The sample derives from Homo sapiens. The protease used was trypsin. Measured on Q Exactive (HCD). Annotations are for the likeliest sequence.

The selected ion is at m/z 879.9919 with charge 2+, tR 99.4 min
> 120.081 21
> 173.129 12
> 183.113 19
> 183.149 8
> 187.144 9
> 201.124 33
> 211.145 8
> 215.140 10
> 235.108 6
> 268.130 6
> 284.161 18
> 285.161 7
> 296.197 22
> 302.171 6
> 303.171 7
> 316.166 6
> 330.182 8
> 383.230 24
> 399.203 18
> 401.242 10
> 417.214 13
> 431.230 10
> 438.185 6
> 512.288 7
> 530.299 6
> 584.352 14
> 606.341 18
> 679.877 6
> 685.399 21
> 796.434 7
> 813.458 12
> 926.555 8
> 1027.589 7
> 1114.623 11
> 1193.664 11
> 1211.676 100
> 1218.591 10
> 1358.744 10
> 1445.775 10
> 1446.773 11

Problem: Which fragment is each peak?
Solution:
- imm. F, 120.08
- a2, 173.13
- b2-H2O, 183.11
- internal-TL-CO, 187.14
- b2, 201.12
- internal-TL, 215.14
- internal-SF, 235.11
- internal-TLS-H2O, 284.16
- b3-H2O, 296.20
- internal-TLS, 302.17
- b4-H2O, 383.23
- b4, 401.24
- b5-H2O, 530.30
- y6, 584.35
- y12²⁺, 606.34
- y13²⁺, 679.88
- y7, 685.40
- y8-NH3, 796.43
- y8, 813.46
- y10, 1027.59
- y11, 1114.62
- y12-H2O, 1193.66
- y12, 1211.68
- y13, 1358.74
- y14, 1445.78
- y14 isotope, 1446.77

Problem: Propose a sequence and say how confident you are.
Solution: VTLSFPSTLQTGTGTLK[Label:13C(6)15N(2)]
Estimated confidence: 99%
Not ruled out: none in contention

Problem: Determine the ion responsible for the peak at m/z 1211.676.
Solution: The peak at m/z 1211.676 comes from y12, that is, the last 12 residues (PSTLQTGTGTLK), charge 1+.

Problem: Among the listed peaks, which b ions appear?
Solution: b2 and b4.